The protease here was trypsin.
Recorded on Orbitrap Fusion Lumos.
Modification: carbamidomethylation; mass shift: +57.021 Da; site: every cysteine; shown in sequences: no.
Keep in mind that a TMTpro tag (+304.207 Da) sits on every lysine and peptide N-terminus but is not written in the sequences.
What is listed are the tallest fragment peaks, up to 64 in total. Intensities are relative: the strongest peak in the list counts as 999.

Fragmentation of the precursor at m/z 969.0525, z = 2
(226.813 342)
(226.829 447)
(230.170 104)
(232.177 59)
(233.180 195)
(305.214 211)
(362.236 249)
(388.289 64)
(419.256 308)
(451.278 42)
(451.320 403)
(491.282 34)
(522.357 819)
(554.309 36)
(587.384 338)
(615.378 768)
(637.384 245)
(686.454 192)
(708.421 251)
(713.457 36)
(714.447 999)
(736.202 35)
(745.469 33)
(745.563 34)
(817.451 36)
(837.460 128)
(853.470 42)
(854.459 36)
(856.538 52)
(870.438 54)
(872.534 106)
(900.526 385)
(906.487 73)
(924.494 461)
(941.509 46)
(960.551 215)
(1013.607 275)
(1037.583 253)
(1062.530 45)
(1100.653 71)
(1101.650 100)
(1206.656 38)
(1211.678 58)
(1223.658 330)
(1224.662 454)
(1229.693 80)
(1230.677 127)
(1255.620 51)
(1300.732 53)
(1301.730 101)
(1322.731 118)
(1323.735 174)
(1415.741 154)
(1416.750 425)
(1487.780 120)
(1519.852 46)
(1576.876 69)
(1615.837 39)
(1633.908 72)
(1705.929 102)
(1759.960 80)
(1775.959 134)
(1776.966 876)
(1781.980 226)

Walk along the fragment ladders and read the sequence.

With m/z 969.0525 and charge 2+, the precursor has a neutral mass of 1936.090 Da.

y ions in order from the C-terminus, measured from water plus a proton (19.018):
y1 451.320: +432.302 = K(+304.21)
y2 522.357: +71.037 = A
y3 637.384: +115.027 = D
y4 708.421: +71.037 = A
y5 837.460: +129.039 = E
y6 924.494: +87.034 = S
y7 1037.583: +113.089 = L/I
y8 1223.658: +186.075 = W
y9 1322.731: +99.073 = V
The last y ion falls 614.37 short of MH+, which corresponds to a gap, left open

We read the b series from the N-terminus, starting from a proton (1.007):
b1 362.236: +361.229 = G with the terminal +304.21
b2 419.256: +57.020 = G
b4 615.378: +196.122 = maybe P + V; order not shown
b5 714.447: +99.069 = V
b6 900.526: +186.079 = W
b7 1013.607: +113.081 = L/I
b8 1100.653: +87.046 = S
b9 1229.693: +129.040 = E
b10 1300.732: +71.039 = A
b11 1415.741: +115.009 = D
Spacing between the final b ion and MH+ minus water: 503.35 = maybe A + K(+304.21); order not shown

These singly charged ions give only part of the sequence: GG[196.122 Da]VWLSEADAK. Mass does not tell L from I, so L stands for either.

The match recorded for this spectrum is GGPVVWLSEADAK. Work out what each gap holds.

- PV: calculated 196.121, observed 196.122
Peptide mass: 1936.092 Da (calculated).

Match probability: 0.99
Fragment ions: 305.214 is tag ion, 362.236 is b(1), 419.256 is b(2), 451.320 is y(1), 522.357 is y(2), 587.384 is a(4), 615.378 is b(4), 637.384 is y(3), 686.454 is a(5), 708.421 is y(4), 714.447 is b(5), 837.460 is y(5), 872.534 is a(6), 900.526 is b(6), 906.487 is y(6)-18, 924.494 is y(6), 1013.607 is b(7), 1037.583 is y(7), 1100.653 is b(8), 1211.678 is b(9)-18, 1223.658 is y(8), 1224.662 is y(8) iso1, 1229.693 is b(9), 1300.732 is b(10), 1322.731 is y(9), 1323.735 is y(9) iso1, 1415.741 is b(11)